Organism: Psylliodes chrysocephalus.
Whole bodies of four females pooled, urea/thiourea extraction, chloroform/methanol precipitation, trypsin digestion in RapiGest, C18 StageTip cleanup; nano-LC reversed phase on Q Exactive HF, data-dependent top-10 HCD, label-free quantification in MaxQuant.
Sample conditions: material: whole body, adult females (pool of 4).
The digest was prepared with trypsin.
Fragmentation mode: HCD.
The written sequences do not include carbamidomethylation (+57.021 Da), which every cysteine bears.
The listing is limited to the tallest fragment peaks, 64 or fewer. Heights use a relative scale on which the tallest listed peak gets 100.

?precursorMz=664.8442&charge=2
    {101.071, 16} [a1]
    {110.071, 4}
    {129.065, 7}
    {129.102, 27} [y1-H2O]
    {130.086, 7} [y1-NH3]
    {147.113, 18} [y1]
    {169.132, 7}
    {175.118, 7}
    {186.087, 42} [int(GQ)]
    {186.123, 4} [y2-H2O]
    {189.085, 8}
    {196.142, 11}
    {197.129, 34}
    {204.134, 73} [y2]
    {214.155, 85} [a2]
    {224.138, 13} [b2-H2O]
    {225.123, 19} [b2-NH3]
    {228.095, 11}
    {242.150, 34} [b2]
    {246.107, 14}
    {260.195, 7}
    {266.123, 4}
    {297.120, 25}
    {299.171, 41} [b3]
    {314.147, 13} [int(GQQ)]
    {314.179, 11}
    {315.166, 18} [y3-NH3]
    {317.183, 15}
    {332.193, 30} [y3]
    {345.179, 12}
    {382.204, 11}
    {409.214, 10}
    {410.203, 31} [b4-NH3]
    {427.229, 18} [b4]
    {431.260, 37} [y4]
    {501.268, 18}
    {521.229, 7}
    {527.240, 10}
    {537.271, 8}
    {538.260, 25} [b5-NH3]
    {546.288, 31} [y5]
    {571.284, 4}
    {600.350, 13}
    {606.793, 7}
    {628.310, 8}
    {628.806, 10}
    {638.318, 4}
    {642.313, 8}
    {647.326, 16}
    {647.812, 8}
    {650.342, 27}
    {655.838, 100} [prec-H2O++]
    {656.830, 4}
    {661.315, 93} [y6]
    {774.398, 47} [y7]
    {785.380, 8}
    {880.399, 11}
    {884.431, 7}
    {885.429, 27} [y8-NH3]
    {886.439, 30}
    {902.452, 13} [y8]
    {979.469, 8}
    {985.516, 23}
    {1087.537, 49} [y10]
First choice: QLGQQLN(+0.98)DVQGK
ID confidence: 99%
Mods: deamidation on N7 | Bonds covered: 10 of 11 | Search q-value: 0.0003 | Stretches of unproven order: Q1-L2